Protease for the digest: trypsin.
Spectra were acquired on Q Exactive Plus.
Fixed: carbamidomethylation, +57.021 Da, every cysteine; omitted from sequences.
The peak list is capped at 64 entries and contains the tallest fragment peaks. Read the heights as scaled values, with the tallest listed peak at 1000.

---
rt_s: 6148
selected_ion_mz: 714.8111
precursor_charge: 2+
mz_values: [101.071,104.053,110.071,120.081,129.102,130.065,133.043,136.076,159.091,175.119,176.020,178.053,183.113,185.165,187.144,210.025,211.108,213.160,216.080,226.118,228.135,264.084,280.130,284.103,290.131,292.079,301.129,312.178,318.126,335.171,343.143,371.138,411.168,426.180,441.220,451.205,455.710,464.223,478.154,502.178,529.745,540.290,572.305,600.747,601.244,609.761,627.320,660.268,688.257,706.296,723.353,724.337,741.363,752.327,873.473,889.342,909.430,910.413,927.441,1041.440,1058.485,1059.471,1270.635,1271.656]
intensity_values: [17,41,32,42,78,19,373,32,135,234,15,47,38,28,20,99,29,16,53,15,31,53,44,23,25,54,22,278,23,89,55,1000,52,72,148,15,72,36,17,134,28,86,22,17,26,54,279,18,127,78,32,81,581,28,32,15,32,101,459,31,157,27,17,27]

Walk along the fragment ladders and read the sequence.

A neutral mass of 1427.608 Da follows from the precursor at m/z 714.8111 with charge 2+.

y series read C-terminus first; origin at water plus a proton (19.018):
y1 175.119: +156.101 = R
y2 312.178: +137.059 = H
y3 441.220: +129.042 = E
y4 540.290: +99.070 = V
y5 627.320: +87.030 = S
y6 741.363: +114.043 = N
y7 927.441: +186.078 = W
y8 1058.485: +131.044 = M
From the last y ion to the intact peptide (MH+): 370.13 = residues left unassigned

b series, N-terminal residue first, counted from a proton (1.007):
b(n) 211.108: +210.101 = residues left unassigned
b(n) 371.138: +160.030 = C(+57.02)
b(n) 502.178: +131.040 = M
b(n) 688.257: +186.079 = W

Combined: {210.101}CMWNSVEHR. These steps give only the mass of each gap.

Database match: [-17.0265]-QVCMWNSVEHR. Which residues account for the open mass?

210.101: [-17.0265]-QV, 210.100 by calculation
Calculated mass 1427.607 Da; observed 1427.608 Da.

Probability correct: 99%
Interpreted peaks: 101.071: immonium Q, 104.053: immonium M, 110.071: immonium H, 133.043: immonium C(cam), 159.091: immonium W, 175.119: y1, 183.113: a2, 211.108: b2, 264.084: CM-CO internal, 290.131: MW-CO internal, 292.079: CM internal, 301.129: WN internal, 312.178: y2, 318.126: MW internal, 343.143: a3, 371.138: b3, 441.220: y3, 455.710: y7-NH3 2+, 464.223: y7 2+, 478.154: CMW internal, 502.178: b4, 529.745: y8 2+, 540.290: y4, 601.244: y9-NH3 2+, 609.761: y9 2+, 627.320: y5, 688.257: b5, 706.296: prec-NH3 2+, 723.353: y6-H2O, 724.337: y6-NH3, 741.363: y6, 909.430: y7-H2O, 910.413: y7-NH3, 927.441: y7, 1058.485: y8